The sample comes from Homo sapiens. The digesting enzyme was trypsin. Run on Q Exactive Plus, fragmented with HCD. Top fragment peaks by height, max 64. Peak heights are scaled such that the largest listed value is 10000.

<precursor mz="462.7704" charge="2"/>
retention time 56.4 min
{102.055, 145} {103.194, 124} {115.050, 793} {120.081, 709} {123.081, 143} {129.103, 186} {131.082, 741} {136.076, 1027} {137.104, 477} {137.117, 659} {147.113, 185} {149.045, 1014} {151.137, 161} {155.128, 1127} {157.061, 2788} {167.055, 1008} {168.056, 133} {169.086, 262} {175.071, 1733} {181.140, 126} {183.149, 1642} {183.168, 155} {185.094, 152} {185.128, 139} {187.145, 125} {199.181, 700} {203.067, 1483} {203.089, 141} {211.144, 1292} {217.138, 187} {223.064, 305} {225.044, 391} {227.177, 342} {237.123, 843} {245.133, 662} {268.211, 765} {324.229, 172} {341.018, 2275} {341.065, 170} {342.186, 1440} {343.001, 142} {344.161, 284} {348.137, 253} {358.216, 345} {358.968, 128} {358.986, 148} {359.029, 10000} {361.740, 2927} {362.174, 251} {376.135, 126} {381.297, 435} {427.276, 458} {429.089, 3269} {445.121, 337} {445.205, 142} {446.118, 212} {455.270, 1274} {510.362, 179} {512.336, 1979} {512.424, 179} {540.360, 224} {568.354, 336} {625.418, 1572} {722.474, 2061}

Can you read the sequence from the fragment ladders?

With a charge of 2+, the precursor at m/z 462.7704 amounts to 923.526 Da as a neutral molecule.

The y ladder begins at 19.018 (water plus a proton) and is read from the C-terminus:
y1 155.128: +136.110 = K(+8.01)
y2 268.211: +113.083 = L/I
y3 381.297: +113.086 = L/I
y4 512.336: +131.039 = M
y5 625.418: +113.082 = L/I
y6 722.474: +97.056 = P
From the final y ion to the full peptide (MH+): 202.06 = perhaps A + M, or C + V, or D + S (order unknown)

That gives <202.06>PLMLLK[Label:13C(6)15N(2)]; these steps do not settle the rest. Read L as L or I.

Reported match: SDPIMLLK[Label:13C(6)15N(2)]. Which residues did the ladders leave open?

202.06 Da is SD, whose residues add up to 202.059.
Its calculated mass is 923.524 Da, and the precursor gives 923.526.

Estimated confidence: 99%
Peaks accounted for:
mz,ion
137.117,y(1)-H2O
155.128,y(1)
175.071,a(2)
203.067,b(2)
268.211,y(2)
342.186,internal-PIM
358.216,internal-IML
361.740,y(6)++
381.297,y(3)
455.270,internal-PIML
512.336,y(4)
568.354,internal-PIMLL
625.418,y(5)
722.474,y(6)